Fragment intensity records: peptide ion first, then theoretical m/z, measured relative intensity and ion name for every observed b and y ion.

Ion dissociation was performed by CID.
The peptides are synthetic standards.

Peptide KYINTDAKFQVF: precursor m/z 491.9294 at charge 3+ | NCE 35
m=146.586;h=1 <b2 2+>
m=166.086;h=342 <y1>
m=203.128;h=1 <b3 2+>
m=260.150;h=1 <b4 2+>
m=265.155;h=59 <y2>
m=292.166;h=10 <b2>
m=310.674;h=14 <b5 2+>
m=334.692;h=1 <y5 2+>
m=368.187;h=49 <b6 2+>
m=370.211;h=19 <y6 2+>
m=393.213;h=5 <y3>
m=405.250;h=54 <b3>
m=427.724;h=38 <y7 2+>
m=467.753;h=16 <b8 2+>
m=478.248;h=13 <y8 2+>
m=519.293;h=26 <b4>
m=535.269;h=5 <y9 2+>
m=540.282;h=16 <y4>
m=541.287;h=20 <b9 2+>
m=605.317;h=594 <b10 2+>
m=620.340;h=28 <b5>
m=654.851;h=1000 <b11 2+>
m=668.377;h=31 <y5>
m=673.343;h=8 <y11 2+>
m=735.367;h=24 <b6>
m=739.414;h=60 <y6>
m=806.404;h=48 <b7>
m=854.441;h=10 <y7>
m=934.499;h=1 <b8>
m=955.488;h=1 <y8>
m=1069.531;h=1 <y9>
m=1081.568;h=1 <b9>
m=1182.615;h=1 <y10>
m=1209.626;h=1 <b10>

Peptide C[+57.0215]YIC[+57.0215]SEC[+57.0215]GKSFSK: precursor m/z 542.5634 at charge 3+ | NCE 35
m=191.110;h=4 <y3 2+>
m=234.145;h=17 <y2>
m=298.674;h=12 <y5 2+>
m=324.101;h=99 <b2>
m=327.184;h=24 <y6 2+>
m=381.213;h=8 <y3>
m=407.200;h=63 <y7 2+>
m=437.185;h=88 <b3>
m=468.245;h=57 <y4>
m=515.237;h=234 <y9 2+>
m=579.722;h=12 <b9 2+>
m=595.252;h=452 <y10 2+>
m=596.340;h=80 <y5>
m=597.216;h=36 <b4>
m=623.238;h=21 <b10 2+>
m=651.794;h=1000 <y11 2+>
m=684.248;h=33 <b5>
m=696.773;h=37 <b11 2+>
m=733.326;h=32 <y12 2+>
m=740.289;h=39 <b12 2+>
m=813.291;h=18 <b6>
m=813.392;h=18 <y7>
m=942.435;h=6 <y8>
m=973.321;h=4 <b7>
m=1029.467;h=12 <y9>
m=1030.343;h=13 <b8>

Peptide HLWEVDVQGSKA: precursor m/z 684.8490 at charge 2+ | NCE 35
m=251.150;h=629 <b2>
m=362.203;h=61 <y4>
m=390.687;h=8 <b6 2+>
m=402.217;h=19 <y8 2+>
m=437.230;h=100 <b3>
m=532.762;h=36 <b9 2+>
m=559.777;h=39 <y10 2+>
m=566.272;h=156 <b4>
m=576.278;h=104 <b10 2+>
m=589.330;h=334 <y6>
m=616.320;h=38 <y11 2+>
m=640.325;h=700 <b11 2+>
m=665.341;h=150 <b5>
m=704.357;h=150 <y7>
m=780.367;h=190 <b6>
m=803.426;h=186 <y8>
m=879.436;h=115 <b7>
m=932.468;h=223 <y9>
m=1007.495;h=148 <b8>
m=1064.516;h=64 <b9>
m=1118.548;h=1000 <y10>
m=1151.548;h=144 <b10>
m=1231.632;h=130 <y11>

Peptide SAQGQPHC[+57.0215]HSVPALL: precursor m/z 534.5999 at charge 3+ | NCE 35
m=159.076;h=6 <b2>
m=245.186;h=14 <y2>
m=287.135;h=3 <b3>
m=316.223;h=2 <y3>
m=344.156;h=1 <b4>
m=353.667;h=1 <b7 2+>
m=413.276;h=27 <y4>
m=433.682;h=3 <b8 2+>
m=448.737;h=4 <y8 2+>
m=472.215;h=5 <b5>
m=502.212;h=10 <b9 2+>
m=512.344;h=15 <y5>
m=517.266;h=31 <y9 2+>
m=545.728;h=2 <b10 2+>
m=565.792;h=9 <y10 2+>
m=569.268;h=1 <b6>
m=595.262;h=41 <b11 2+>
m=599.376;h=1 <y6>
m=629.822;h=4 <y11 2+>
m=643.788;h=4 <b12 2+>
m=658.332;h=31 <y12 2+>
m=679.307;h=222 <b13 2+>
m=706.327;h=2 <b7>
m=722.362;h=93 <y13 2+>
m=735.849;h=1000 <b14 2+>
m=736.435;h=1000 <y7>
m=757.880;h=1 <y14 2+>
m=866.357;h=1 <b8>
m=896.466;h=2 <y8>
m=1033.525;h=1 <y9>
m=1090.448;h=1 <b10>
m=1189.517;h=5 <b11>

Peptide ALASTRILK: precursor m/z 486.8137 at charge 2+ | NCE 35
m=147.113;h=161 <y1>
m=185.128;h=358 <b2>
m=256.166;h=107 <b3>
m=260.197;h=131 <y2>
m=265.195;h=3 <y4 2+>
m=315.719;h=19 <y5 2+>
m=343.198;h=102 <b4>
m=357.219;h=51 <b7 2+>
m=359.235;h=216 <y6 2+>
m=373.281;h=116 <y3>
m=394.753;h=829 <y7 2+>
m=444.245;h=38 <b5>
m=451.295;h=401 <y8 2+>
m=529.382;h=175 <y4>
m=600.346;h=213 <b6>
m=630.430;h=311 <y5>
m=713.430;h=249 <b7>
m=717.462;h=515 <y6>
m=788.499;h=1000 <y7>
m=826.515;h=924 <b8>
m=901.583;h=4 <y8>

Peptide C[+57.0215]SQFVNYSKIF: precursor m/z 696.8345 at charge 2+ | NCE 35
m=248.070;h=31 <b2>
m=279.170;h=110 <y2>
m=329.184;h=32 <y5 2+>
m=376.129;h=97 <b3>
m=386.205;h=29 <y6 2+>
m=407.265;h=90 <y3>
m=494.297;h=195 <y4>
m=509.274;h=64 <y8 2+>
m=523.197;h=158 <b4>
m=557.753;h=112 <b9 2+>
m=573.303;h=112 <y9 2+>
m=614.295;h=1000 <b10 2+>
m=616.819;h=55 <y10 2+>
m=622.265;h=581 <b5>
m=657.361;h=271 <y5>
m=736.308;h=119 <b6>
m=771.404;h=490 <y6>
m=870.472;h=123 <y7>
m=899.372;h=120 <b7>
m=986.404;h=133 <b8>
m=1017.540;h=158 <y8>
m=1114.499;h=284 <b9>
m=1145.599;h=67 <y9>
m=1227.583;h=56 <b10>
m=1232.631;h=6 <y10>

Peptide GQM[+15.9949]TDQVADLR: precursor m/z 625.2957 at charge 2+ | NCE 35
m=175.119;h=7 <y1>
m=186.087;h=65 <b2>
m=287.171;h=6 <y5 2+>
m=288.203;h=704 <y2>
m=333.123;h=106 <b3>
m=351.201;h=3 <y6 2+>
m=403.230;h=462 <y3>
m=434.170;h=72 <b4>
m=459.238;h=5 <y8 2+>
m=474.267;h=670 <y4>
m=532.756;h=1000 <y9 2+>
m=549.197;h=140 <b5>
m=573.336;h=318 <y5>
m=596.785;h=96 <y10 2+>
m=677.256;h=90 <b6>
m=701.394;h=311 <y6>
m=776.324;h=311 <b7>
m=816.421;h=310 <y7>
m=847.361;h=246 <b8>
m=917.469;h=589 <y8>
m=962.388;h=308 <b9>
m=1064.504;h=496 <y9>
m=1075.472;h=147 <b10>
m=1192.563;h=1 <y10>

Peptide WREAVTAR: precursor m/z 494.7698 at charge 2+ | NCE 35
m=175.119;h=367 <y1>
m=246.156;h=48 <y2>
m=259.158;h=9 <y5 2+>
m=272.137;h=16 <b4 2+>
m=323.680;h=3 <y6 2+>
m=343.188;h=257 <b2>
m=347.204;h=103 <y3>
m=372.195;h=41 <b6 2+>
m=401.730;h=76 <y7 2+>
m=407.714;h=21 <b7 2+>
m=446.272;h=121 <y4>
m=472.230;h=317 <b3>
m=517.309;h=309 <y5>
m=543.267;h=127 <b4>
m=642.336;h=250 <b5>
m=646.352;h=1000 <y6>
m=743.383;h=265 <b6>
m=802.453;h=3 <y7>
m=814.421;h=597 <b7>

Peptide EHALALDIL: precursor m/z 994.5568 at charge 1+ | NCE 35
m=338.146;h=23 <b3>
m=360.213;h=1 <y3>
m=451.230;h=30 <b4>
m=473.297;h=1 <y4>
m=522.267;h=90 <b5>
m=544.334;h=4 <y5>
m=635.351;h=162 <b6>
m=657.418;h=23 <y6>
m=728.455;h=15 <y7>
m=750.378;h=344 <b7>
m=863.462;h=1000 <b8>
m=865.514;h=9 <y8>